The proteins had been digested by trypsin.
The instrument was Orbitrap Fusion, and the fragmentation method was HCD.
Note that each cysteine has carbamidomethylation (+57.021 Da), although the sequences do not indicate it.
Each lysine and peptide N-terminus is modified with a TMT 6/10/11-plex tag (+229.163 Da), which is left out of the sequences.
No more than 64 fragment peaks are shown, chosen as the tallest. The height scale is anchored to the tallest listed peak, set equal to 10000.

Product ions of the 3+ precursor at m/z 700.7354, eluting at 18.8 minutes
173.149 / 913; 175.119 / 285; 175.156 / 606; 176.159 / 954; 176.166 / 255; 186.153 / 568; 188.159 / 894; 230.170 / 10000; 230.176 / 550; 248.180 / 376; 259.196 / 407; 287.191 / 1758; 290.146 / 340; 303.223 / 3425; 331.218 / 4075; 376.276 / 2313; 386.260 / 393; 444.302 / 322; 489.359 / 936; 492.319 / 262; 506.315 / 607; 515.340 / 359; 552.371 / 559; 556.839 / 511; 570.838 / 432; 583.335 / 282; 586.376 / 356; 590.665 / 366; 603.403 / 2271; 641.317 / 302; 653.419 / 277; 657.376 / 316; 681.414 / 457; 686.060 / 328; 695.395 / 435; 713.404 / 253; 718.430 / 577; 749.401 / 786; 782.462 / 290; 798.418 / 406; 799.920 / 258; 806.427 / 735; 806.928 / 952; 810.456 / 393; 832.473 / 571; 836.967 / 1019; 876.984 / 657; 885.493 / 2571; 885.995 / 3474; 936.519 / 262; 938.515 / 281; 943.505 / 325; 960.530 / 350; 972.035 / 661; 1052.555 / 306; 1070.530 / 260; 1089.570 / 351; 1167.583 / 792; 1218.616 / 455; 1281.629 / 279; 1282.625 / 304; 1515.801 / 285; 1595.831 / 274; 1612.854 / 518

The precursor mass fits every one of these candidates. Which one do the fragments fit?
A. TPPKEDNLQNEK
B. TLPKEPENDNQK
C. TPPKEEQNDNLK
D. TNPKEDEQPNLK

C fits best. For the b and y ions, the match counts are 7 for A, 4 for B, 15 for C and 7 for D.

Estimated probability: 99%
Fragment matches: {"intact tag": 230.17, "a1": 303.22, "b1": 331.22, "y1": 376.28, "y2": 489.36, "b5^2": 506.32, "internal PPK": 552.37, "b6^2": 570.84, "y3-NH3": 586.38, "y11^3": 590.67, "y3": 603.40, "internal PPKE": 681.41, "internal PKEE": 713.40, "y4": 718.43, "b9^2": 749.40, "b10^2": 806.43, "b10^2+i": 806.93, "internal PPKEE": 810.46, "y5": 832.47, "y10^2": 836.97, "y11-NH3^2": 876.98, "y11^2": 885.49, "y11^2+i": 886.00, "internal PPKEEQ": 938.52, "y6-NH3": 943.51, "y6": 960.53, "y7": 1089.57, "y8": 1218.62}